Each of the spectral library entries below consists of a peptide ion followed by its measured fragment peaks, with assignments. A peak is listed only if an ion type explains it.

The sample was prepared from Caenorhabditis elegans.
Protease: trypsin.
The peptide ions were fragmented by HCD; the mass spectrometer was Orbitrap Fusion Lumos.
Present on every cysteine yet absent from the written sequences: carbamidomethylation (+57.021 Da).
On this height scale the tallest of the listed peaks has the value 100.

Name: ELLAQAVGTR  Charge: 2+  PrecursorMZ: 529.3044
(157.13, 3.02) internal-LA-28
(175.12, 8.68) y1
(185.13, 4.59) internal-LA
(199.18, 3.93) internal-LL-28
(200.10, 5.45) internal-AQ
(215.14, 53.56) a2
(225.12, 9.16) b2-18
(227.18, 2.62) internal-LL
(243.13, 39.48) b2
(271.14, 3.74) internal-AQA
(307.18, 8.36) y6-18^2+
(313.19, 4.98) internal-LAQ
(316.16, 1.92) y3-17
(333.19, 32.28) y3
(338.21, 22.38) b3-18
(356.22, 11.10) b3
(409.25, 8.35) b4-18
(415.23, 1.92) y4-17
(427.26, 2.88) b4
(432.26, 23.05) y4
(503.30, 55.18) y5
(537.31, 4.27) b5-18
(608.34, 5.24) b6-18
(613.35, 4.34) y6-18
(614.33, 12.34) y6-17
(631.35, 66.70) y6
(685.37, 6.40) y7-17
(702.39, 100.00) y7
(815.48, 68.02) y8
Confidence in the match: near certain

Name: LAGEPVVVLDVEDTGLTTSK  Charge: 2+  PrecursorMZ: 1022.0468
(157.13, 19.06) a2
(169.13, 43.73) internal-PV-28
(185.13, 49.27) b2
(187.07, 24.28) internal-GE
(197.13, 78.56) internal-PV
(199.15, 8.22) internal-VV
(213.16, 7.67) internal-VL
(234.15, 11.35) y2
(242.15, 44.14) b3
(258.11, 21.15) internal-AGE
(284.13, 15.48) internal-GEP
(296.20, 100.00) internal-PVV
(328.19, 7.14) internal-VLD
(335.20, 15.00) y3
(343.20, 27.05) a4
(371.19, 32.13) b4
(395.27, 44.56) internal-PVVV
(425.24, 17.81) internal-EPVV
(427.26, 8.80) internal-VVLD
(436.24, 44.02) y4
(468.25, 8.09) b5
(508.35, 16.19) internal-PVVVL
(539.32, 9.76) a6
(549.33, 12.60) y5
(567.32, 20.19) b6
(606.35, 31.71) y6
(623.38, 13.28) internal-PVVVLD
(638.39, 11.63) a7
(666.39, 16.31) b7
(707.40, 49.49) y7
(765.45, 8.44) b8
(822.42, 31.49) y8
(933.46, 7.19) y9-18
(951.47, 47.83) y9
(1050.54, 46.97) y10
(1147.55, 7.07) y11-18
(1165.56, 80.86) y11
(1260.63, 8.15) y12-18
(1278.65, 95.51) y12
(1279.65, 95.75) y12 iso1
(1359.70, 7.46) y13-18
(1377.72, 89.70) y13
(1378.72, 98.00) y13 iso1
(1476.78, 52.00) y14
(1477.79, 64.45) y14 iso1
(1672.90, 40.04) y16
(1673.91, 72.12) y16 iso1
Confidence in the match: near certain

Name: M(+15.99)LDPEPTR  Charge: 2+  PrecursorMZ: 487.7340
(175.12, 10.89) y1
(233.13, 30.57) a2
(261.13, 17.29) b2
(373.22, 28.32) y3
(599.32, 100.00) y5
(714.34, 21.72) y6
Confidence in the match: near certain

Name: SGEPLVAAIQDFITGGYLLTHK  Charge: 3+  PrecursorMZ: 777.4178
(120.08, 47.29) imm. F
(129.10, 22.23) y1-18
(136.08, 52.79) imm. Y
(147.11, 16.80) y1
(183.15, 38.56) internal-PL-28
(211.15, 44.73) internal-PL
(227.10, 24.86) internal-EP
(310.22, 21.77) internal-PLV
(385.22, 30.05) y3
(452.29, 38.23) internal-PLVAA
(498.31, 21.07) y4
(746.90, 18.11) y13^2+
(831.47, 30.55) y7
(888.49, 67.26) y8
(989.54, 100.00) y9
(1102.63, 40.75) y10
(1249.68, 22.95) y11
(1364.73, 27.14) y12
(1492.78, 25.65) y13
(1747.94, 17.85) y16
Confidence in the match: near certain

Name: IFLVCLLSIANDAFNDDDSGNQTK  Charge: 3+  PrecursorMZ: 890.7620
(120.08, 54.97) imm. F
(147.11, 19.38) y1
(173.13, 25.91) internal-LS-28
(201.12, 24.60) internal-LS
(230.08, 23.92) internal-ND
(233.17, 46.49) a2
(246.13, 17.64) internal-CL-28
(248.16, 27.61) y2
(261.16, 97.79) b2
(274.12, 31.85) internal-CL
(301.12, 50.30) internal-AND
(358.21, 19.01) y3-18
(374.25, 41.60) b3
(387.21, 31.91) internal-CLL
(547.29, 18.84) y5
(633.35, 28.15) b5
(634.32, 61.82) y6
(746.43, 30.11) b6
(749.34, 27.72) y7
(864.37, 38.54) y8
(928.54, 33.15) b8-18
(979.40, 61.49) y9
(1093.45, 100.00) y10
(1240.52, 68.45) y11
(1241.51, 70.83) y11 iso1
Confidence in the match: near certain